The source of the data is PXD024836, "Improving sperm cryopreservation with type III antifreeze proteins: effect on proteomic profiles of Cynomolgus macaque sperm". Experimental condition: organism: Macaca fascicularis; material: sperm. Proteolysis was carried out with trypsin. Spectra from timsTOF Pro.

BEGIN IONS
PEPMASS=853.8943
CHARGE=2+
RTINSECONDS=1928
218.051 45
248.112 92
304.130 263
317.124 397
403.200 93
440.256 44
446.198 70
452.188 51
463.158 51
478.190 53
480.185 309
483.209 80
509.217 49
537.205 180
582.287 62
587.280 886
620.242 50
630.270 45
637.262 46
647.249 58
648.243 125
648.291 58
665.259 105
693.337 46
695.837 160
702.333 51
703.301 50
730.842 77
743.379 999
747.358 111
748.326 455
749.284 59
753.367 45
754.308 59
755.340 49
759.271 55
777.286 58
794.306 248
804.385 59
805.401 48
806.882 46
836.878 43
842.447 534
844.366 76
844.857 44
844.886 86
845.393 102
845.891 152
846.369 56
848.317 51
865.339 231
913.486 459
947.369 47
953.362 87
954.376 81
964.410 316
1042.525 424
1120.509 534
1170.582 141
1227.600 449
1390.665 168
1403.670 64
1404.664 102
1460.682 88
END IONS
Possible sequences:
1) GC[Carbamidomethyl]VYGQEAVRPSVGPM: 99%
Modifications: carbamidomethylation on C2
Calculated monoisotopic mass: 1705.7916 Da
Precursor mass error: -10.3 ppm
Share of listed intensity explained: 78%
Measured neutral mass: 1705.774 Da
Stretches of unproven order: G1-V3, P11-S12, P15-M16
Peak annotations:
y(3) 304.130
b(3) 317.124
y(4) 403.200
VRPS internal 440.256
YGQE internal 478.190
b(4) 480.185
b(5) 537.205
y(6) 587.280
b(6)-H2O 647.249
b(6)-NH3 648.243
b(6) 665.259
y(13)++ 695.837
b(13)++ 702.333
b(14)++ 730.842
y(7) 743.379
b(7)-NH3 777.286
b(7) 794.306
y(8) 842.447
precursor-H2O++ 844.886
precursor-H2O++ isotope 845.393
precursor-H2O++ 2nd isotope 845.891
b(8)-NH3 848.317
b(8) 865.339
y(9) 913.486
b(9) 964.410
y(10) 1042.525
b(10) 1120.509
y(11) 1170.582
y(12) 1227.600
y(13) 1390.665
b(13) 1403.670
b(13) isotope 1404.664
b(14) 1460.682